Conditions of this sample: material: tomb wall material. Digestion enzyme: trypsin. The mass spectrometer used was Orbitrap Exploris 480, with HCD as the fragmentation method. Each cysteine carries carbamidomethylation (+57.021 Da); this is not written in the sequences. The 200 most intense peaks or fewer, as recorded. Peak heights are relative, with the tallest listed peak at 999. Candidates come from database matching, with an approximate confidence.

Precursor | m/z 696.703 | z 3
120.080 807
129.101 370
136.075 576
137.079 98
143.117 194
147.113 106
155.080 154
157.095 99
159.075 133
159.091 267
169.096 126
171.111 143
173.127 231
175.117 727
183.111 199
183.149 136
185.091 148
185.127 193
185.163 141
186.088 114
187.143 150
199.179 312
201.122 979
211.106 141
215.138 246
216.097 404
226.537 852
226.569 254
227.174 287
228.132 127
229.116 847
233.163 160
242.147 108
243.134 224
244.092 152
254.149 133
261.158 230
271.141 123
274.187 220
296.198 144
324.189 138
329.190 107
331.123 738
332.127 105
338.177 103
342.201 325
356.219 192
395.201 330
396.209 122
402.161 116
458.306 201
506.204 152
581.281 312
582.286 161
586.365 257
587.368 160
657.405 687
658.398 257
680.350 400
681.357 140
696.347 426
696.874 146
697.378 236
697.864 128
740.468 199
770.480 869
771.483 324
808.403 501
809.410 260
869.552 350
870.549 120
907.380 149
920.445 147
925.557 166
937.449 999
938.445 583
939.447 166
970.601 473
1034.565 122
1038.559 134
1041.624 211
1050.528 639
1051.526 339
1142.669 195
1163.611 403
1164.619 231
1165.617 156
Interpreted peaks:
m/z 175.117: y1
m/z 216.097: b2
m/z 242.147: internal-IAG
m/z 244.092: internal-AGD
m/z 271.141: internal-AQA
m/z 274.187: y2
m/z 331.123: b3
m/z 332.127: b3 isotope
m/z 458.306: y4
m/z 586.365: y5
m/z 587.368: y5 isotope
m/z 657.405: y6
m/z 770.480: y7
m/z 771.483: y7 isotope
m/z 869.552: y8
m/z 870.549: y8 isotope
m/z 970.601: y9
m/z 1041.624: y10
m/z 1142.669: y11
Rank 1: TNDIAGDGTTTATVLAQALVR
How sure: toss-up
Alternative assignments: TNDIAGDGTTTATVLAQAIVR (toss-up)
The sequence fits with Ile and with Leu.
Observed mass: 2087.087 Da
Probable co-eluting peptide: EVLLEQVWGYR [z=2] - b2 229.116, y2 338.177, b3 342.201, y3 395.201, y4 581.281, y5 680.350, y6 808.403, y7 937.449, y8 1050.528, y9 1163.611